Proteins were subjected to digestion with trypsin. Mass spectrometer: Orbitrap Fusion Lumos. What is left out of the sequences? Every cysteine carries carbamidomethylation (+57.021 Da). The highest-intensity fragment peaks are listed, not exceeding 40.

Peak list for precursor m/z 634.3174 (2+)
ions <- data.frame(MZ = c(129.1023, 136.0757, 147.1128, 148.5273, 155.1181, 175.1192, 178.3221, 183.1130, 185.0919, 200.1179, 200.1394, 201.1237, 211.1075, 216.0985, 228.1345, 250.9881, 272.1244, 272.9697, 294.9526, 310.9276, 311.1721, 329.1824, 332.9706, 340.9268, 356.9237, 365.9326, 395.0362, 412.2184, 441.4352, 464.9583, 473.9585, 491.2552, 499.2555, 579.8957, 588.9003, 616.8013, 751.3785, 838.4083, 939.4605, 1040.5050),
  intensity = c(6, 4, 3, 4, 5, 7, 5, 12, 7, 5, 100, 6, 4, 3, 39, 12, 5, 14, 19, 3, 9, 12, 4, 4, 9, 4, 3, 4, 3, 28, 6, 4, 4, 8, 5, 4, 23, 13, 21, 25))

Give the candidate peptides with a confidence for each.
NLTTSPYTSQR
Assignment confidence: secure, 99%
Lower-ranked matches: none

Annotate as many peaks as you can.
imm Y = 136.0757; y1 = 175.1192; internal SP = 185.0919; a2 = 200.1394; b2-NH3 = 211.1075; internal SQ = 216.0985; b2 = 228.1345; b3-H2O = 311.1721; b3 = 329.1824; b4-H2O = 412.2184; y4 = 491.2552; b5-H2O = 499.2555; y6 = 751.3785; y7 = 838.4083; y8 = 939.4605; y9 = 1040.5050

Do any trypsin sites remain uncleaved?
There are none.